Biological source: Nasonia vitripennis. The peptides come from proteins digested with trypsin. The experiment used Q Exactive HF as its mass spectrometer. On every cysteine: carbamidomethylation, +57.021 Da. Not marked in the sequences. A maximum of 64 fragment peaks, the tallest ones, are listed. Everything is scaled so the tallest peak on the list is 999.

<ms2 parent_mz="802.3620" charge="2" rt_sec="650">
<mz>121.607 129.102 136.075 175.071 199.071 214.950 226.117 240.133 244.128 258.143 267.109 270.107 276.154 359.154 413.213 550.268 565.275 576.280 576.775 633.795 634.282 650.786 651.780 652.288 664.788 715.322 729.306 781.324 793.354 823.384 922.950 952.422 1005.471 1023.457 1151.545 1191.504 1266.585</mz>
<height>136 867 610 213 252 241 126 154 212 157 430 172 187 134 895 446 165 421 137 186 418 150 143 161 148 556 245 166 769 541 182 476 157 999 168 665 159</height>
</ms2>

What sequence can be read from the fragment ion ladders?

For precursor m/z 802.3620 and charge 2+: neutral mass 1602.709 Da.

Starting from water plus a proton (19.018), the y series reads from the C-terminus:
y2 276.154: +257.136 = a gap that fits A + W, or E + K, or R + T (order open)
y3 413.213: +137.059 = H
y4 550.268: +137.055 = H
y6 823.384: +273.116 = a gap that fits C(+57.02) + L/I, or S + W (order open)
y7 952.422: +129.038 = E
y8 1023.457: +71.035 = A
y9 1151.545: +128.088 = K
y10 1266.585: +115.040 = D
From the last y ion up to MH+: 337.13 = an unread stretch

b ladder (N-terminus first), start = proton (1.007):
b2 175.071: +174.064 = a mass that would fit S + S
b ion 652.288: +477.217 = an unread stretch
b ion 781.324: +129.036 = E
b ion 1191.504: +410.180 = an unread stretch
MH+ minus water minus the last b ion: 394.20 = an unread stretch

The complement of y 1266.585 lies 163.07 from b 175.071: Y

These steps get as far as <gap 174.064>YDKAE<gap 273.116>HH<gap 257.136>, leaving the gaps open.

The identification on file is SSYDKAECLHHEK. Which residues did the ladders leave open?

The gap of 174.064 is SS, calculated 174.064.
The gap of 273.116 is C[Carbamidomethyl]L, calculated 273.115.
The gap of 257.136 is EK, calculated 257.138.
Peptide mass: 1602.710 Da (calculated).

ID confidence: confident, 99%
Fragment annotation: 1023.46 = y8, 413.21 = y3, 129.10 = y1-H2O, 793.35 = p-H2O^2+, 1191.50 = b10, 136.08 = imm(Y), 715.32 = y11^2+, 823.38 = y6, 952.42 = y7, 550.27 = y4, 267.11 = int HE, 576.28 = y9^2+, 634.28 = b6-H2O, 729.31 = b12^2+, 175.07 = b2, 244.13 = int DK, 276.15 = y2, 633.80 = y10^2+, 1151.55 = y9, 781.32 = b7, 652.29 = b6, 1266.59 = y10, 258.14 = y2-H2O, 664.79 = b11^2+